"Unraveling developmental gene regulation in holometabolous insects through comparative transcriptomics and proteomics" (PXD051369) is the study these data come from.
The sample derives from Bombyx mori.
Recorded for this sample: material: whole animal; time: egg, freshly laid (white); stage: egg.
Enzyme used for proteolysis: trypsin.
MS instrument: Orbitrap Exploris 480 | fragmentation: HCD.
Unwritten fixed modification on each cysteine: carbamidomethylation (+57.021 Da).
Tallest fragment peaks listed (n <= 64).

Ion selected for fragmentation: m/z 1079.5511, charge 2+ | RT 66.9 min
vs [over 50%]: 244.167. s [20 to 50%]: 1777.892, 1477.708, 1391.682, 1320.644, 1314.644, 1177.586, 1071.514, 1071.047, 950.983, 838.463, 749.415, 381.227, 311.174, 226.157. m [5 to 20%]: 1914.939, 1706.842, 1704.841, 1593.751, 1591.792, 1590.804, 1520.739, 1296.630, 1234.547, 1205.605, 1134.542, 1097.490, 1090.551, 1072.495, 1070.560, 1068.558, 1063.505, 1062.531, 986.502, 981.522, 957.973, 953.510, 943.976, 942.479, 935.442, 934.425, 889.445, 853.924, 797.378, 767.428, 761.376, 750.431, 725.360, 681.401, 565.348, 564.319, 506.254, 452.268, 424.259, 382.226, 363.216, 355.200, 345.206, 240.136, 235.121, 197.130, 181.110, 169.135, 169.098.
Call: VSAPVNLYHSHDAW[+15.9949]LAHPK
How sure: good, 90%
Elemental formula: C99H144N28O27
Monoisotopic mass: 2157.0756 Da
Precursor mass error: +5.6 ppm
Share of listed intensity explained: 74%
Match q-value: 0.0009
Species: Bombyx mori
Ion assignments:
169.098: b2-H2O
169.135: internal-PV-CO
197.130: internal-PV
226.157: y2-H2O
235.121: internal-HP
240.136: b3-H2O
244.167: y2
311.174: internal-PVN
355.200: b4
363.216: y3-H2O
381.227: y3
424.259: internal-PVNL
452.268: y4
565.348: y5
681.401: b7
767.428: y6
797.378: b14 2+
838.463: y7
853.924: b15 2+
889.445: b16 2+
950.983: y16 2+
957.973: b17 2+
981.522: b9
986.502: y17 2+
1068.558: b10
1071.047: p-NH3 2+
1090.551: y9
1177.586: y10
1205.605: b11
1296.630: y11-H2O
1314.644: y11
1320.644: b12
1391.682: b13
1477.708: y12
1590.804: y13
1593.751: b14
1704.841: y14
1706.842: b15
1777.892: b16
1914.939: b17